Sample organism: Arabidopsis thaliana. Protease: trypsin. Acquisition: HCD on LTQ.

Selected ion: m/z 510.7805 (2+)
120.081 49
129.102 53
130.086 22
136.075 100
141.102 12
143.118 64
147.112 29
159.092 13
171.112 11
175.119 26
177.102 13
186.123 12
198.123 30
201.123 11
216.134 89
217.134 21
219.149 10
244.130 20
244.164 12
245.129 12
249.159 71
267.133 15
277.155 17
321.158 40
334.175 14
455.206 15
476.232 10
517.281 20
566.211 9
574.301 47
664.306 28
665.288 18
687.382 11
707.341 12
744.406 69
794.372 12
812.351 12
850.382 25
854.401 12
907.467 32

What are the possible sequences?
IYGLGPVC[Propionamide]K
Confidence: probable, 90%

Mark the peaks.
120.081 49 ?
129.102 53 y(1)-H2O+
130.086 22 y(1)-NH3+
136.075 100 Imm-Y
141.102 12 ?
143.118 64 internal-GL-CO
147.112 29 y(1)+
159.092 13 ?
171.112 11 internal-GL
175.119 26 ?
177.102 13 ?
186.123 12 ?
198.123 30 ?
201.123 11 ?
216.134 89 ?
217.134 21 ?
219.149 10 ?
244.130 20 ?
244.164 12 ?
245.129 12 ?
249.159 71 a(2)+
267.133 15 ?
277.155 17 b(2)+
321.158 40 y(2)+
334.175 14 b(3)+
455.206 15 ?
476.232 10 ?
517.281 20 y(4)+
566.211 9 ?
574.301 47 y(5)+
664.306 28 ?
665.288 18 ?
687.382 11 y(6)+
707.341 12 ?
744.406 69 y(7)+
794.372 12 ?
812.351 12 ?
850.382 25 ?
854.401 12 ?
907.467 32 y(8)+